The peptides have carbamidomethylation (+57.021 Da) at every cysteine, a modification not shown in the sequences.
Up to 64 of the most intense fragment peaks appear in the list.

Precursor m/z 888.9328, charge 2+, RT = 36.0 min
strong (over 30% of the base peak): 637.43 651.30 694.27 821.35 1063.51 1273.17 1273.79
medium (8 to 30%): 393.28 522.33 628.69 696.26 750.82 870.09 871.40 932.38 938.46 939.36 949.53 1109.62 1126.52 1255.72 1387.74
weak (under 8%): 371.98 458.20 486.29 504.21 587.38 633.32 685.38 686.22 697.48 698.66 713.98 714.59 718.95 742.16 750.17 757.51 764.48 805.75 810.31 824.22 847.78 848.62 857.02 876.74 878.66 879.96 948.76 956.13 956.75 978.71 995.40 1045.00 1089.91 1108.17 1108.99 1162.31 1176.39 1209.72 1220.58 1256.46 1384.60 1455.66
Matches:
* EFINPINQGIEEAM[+15.9949]R (almost certain, 99%)
Formula: C76H121N21O26S; Calculated mass: 1775.8512 Da; Matched intensity: 67%; From protein: Elongation factor G (fusA_2, A0A1F2PEN7); Organism: Acetobacterium wieringae; Precursor neutral mass: 1775.851 Da; Stretches of unproven order: E1-F2, P5-I6, M14-R15
Interpreted peaks:
  393.28 y_3
  522.33 y_4
  651.30 y_5
  764.48 y_6
  821.35 y_7
  949.53 y_8
  1063.51 y_9
  1273.79 y_11
  637.43 y_11(2+)
  1387.74 y_12
  694.27 y_12(2+)
  750.82 y_13(2+)
  1126.52 b_10
  1255.72 b_11
  1384.60 b_12
  1455.66 b_13
  633.32 y_5-H2O
  932.38 y_8-NH3
  486.29 b_4-H2O
  938.46 b_8-H2O
  939.36 b_8-NH3
  1109.62 b_10-NH3
  879.96 precursor-H2O(2+)

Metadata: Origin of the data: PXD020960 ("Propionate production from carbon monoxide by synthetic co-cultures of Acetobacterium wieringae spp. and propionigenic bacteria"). The study's record names Acetobacterium wieringae and Anaerotignum neopropionicum DSM 3847. Sample conditions: strain: Acetobacterium wieringae strain JM + Anaerotignum neopropionicum DSM 3847; material: cell pellet; treatment: carbon monoxide with 20 mM acetate; medium: basal medium with 1 mM formate, 0.1 g/L yeast extract, 20 mM acetate, CO/N2/CO2 (50:30:20) headspace; time: day 15; extract: SDS lysate, in-gel trypsin digest; fraction: gel slice 1. Peptides were produced with trypsin as the protease. Fragmentation by CID; spectra measured on LTQ Orbitrap. The fragment scans are low resolution (about ±0.5 m/z).